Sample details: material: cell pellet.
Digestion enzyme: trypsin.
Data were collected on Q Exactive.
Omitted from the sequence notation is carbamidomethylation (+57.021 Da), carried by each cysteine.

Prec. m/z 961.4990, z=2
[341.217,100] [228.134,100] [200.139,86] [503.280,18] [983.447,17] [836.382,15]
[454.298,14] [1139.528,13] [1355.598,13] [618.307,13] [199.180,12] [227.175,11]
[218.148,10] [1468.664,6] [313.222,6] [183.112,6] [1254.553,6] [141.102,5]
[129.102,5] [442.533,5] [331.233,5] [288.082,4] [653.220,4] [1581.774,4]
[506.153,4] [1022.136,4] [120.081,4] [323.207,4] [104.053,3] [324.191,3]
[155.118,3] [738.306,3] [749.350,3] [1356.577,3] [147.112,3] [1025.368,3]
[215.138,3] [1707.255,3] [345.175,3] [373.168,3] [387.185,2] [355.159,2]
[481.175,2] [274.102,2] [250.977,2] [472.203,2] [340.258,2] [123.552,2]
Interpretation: NILIITDGVFSMDGDIAK
Estimated confidence: high
Mods: none | Monoisotopic mass: 1920.9867 Da | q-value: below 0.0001 | From protein: 8-amino-7-ketopelargonate synthase (HMPREF9195_00876, A0AA87NRD8) | Residues: 174-191 | Residues whose order the peaks leave open: N1-I2, G8-V9, G14-D15
Matched peaks:
ion	m/z
imm M	104.053
imm F	120.081
y1-H2O	129.102
y1	147.112
internal-IL-CO	199.180
a2	200.139
internal-IT	215.138
y2	218.148
internal-IL	227.175
b2	228.134
internal-TDG	274.102
internal-DGD	288.082
a3	313.222
b3-H2O	323.207
b3-NH3	324.191
y3	331.233
internal-ILI	340.258
b3	341.217
internal-TDGV	373.168
internal-ITDG	387.185
b4	454.298
internal-FSMD	481.175
y5	503.280
y6	618.307
y7	749.350
y8	836.382
y9	983.447
y11	1139.528
y12	1254.553
y13	1355.598
y15	1581.774